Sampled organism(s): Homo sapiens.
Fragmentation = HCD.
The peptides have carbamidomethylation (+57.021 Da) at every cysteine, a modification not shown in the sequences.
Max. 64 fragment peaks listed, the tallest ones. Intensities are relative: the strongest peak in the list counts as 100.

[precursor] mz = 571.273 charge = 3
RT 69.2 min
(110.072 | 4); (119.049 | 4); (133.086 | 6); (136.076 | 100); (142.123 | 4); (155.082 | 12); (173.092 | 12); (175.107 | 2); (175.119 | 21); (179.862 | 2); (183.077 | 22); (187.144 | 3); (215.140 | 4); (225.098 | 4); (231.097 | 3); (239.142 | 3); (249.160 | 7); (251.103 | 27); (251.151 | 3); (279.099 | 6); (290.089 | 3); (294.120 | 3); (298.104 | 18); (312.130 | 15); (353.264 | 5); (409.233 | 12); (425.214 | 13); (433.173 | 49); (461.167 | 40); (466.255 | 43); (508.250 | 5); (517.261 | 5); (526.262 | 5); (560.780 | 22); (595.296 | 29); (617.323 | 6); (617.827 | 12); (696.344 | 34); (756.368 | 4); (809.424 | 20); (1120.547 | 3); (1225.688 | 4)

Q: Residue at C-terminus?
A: R, that is, arginine.

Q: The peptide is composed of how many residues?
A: A total of 15 residues.

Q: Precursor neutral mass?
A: 1710.797 Da, the result of (m/z minus 1.00728) times 3.

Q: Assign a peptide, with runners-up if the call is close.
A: EADYLSSHLTEGPHR (prob. 99%)

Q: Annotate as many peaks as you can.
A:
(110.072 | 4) immonium H; (119.049 | 4) ?; (133.086 | 6) ?; (136.076 | 100) immonium Y; (142.123 | 4) ?; (155.082 | 12) internal GP; (173.092 | 12) a2; (175.107 | 2) ?; (175.119 | 21) y1; (179.862 | 2) ?; (183.077 | 22) b2-18; (187.144 | 3) internal LT-28; (215.140 | 4) internal LT; (225.098 | 4) internal SH; (231.097 | 3) internal TE; (239.142 | 3) ?; (249.160 | 7) ?; (251.103 | 27) internal DY-28; (251.151 | 3) internal HL; (279.099 | 6) internal DY; (290.089 | 3) ?; (294.120 | 3) internal SSH-18; (298.104 | 18) b3-18; (312.130 | 15) internal SSH; (353.264 | 5) ?; (409.233 | 12) y3; (425.214 | 13) internal LSSH; (433.173 | 49) ?; (461.167 | 40) b4-18; (466.255 | 43) y4; (508.250 | 5) ?; (517.261 | 5) y9^2; (526.262 | 5) ?; (560.780 | 22) y10^2; (595.296 | 29) y5; (617.323 | 6) y11^2; (617.827 | 12) ?; (696.344 | 34) y6; (756.368 | 4) y13^2; (809.424 | 20) y7; (1120.547 | 3) y10; (1225.688 | 4) ?

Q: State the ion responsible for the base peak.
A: You are looking at immonium Y at m/z 136.076, which corresponds to the immonium ion of tyrosine.

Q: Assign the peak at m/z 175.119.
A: The peak at m/z 175.119 is the ion y1, which here means the last residue (R), charge 1+.

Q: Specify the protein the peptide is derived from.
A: Tudor-interacting repair regulator protein (NUDT16L1, Q9BRJ7), residues 93 to 107.